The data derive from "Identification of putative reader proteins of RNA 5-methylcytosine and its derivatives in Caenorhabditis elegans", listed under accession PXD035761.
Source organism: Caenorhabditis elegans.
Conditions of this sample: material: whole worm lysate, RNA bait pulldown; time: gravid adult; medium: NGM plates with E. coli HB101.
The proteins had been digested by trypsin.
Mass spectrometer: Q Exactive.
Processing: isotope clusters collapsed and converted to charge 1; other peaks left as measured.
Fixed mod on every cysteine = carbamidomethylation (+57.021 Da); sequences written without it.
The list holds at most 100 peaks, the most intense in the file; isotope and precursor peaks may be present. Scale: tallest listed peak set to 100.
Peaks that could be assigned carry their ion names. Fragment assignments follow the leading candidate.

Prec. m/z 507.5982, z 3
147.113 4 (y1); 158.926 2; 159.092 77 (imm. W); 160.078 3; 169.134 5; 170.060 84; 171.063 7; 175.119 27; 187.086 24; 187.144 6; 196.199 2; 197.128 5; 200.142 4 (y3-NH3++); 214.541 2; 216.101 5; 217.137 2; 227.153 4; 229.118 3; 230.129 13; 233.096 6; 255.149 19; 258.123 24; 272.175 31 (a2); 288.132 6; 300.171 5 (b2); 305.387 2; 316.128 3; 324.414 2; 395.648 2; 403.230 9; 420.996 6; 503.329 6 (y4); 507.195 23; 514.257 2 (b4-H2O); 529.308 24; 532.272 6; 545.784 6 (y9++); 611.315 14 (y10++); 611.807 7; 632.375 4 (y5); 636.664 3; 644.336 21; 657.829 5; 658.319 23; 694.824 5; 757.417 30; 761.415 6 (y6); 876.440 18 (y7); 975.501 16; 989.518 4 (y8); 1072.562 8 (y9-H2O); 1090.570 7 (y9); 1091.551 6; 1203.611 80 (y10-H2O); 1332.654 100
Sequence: WLMTLDEESRLK
Confidence in the match: 99%
Molecular formula: C67H109N17O21S
Calculated mass: 1519.7705 Da
Protein: Cyclin L homolog cyl-1 (cyl-1, G5EBX3)
Organism: Caenorhabditis elegans
Neutral mass: 1519.773 Da
Residues whose order the peaks leave open: W1-L2, S9-L11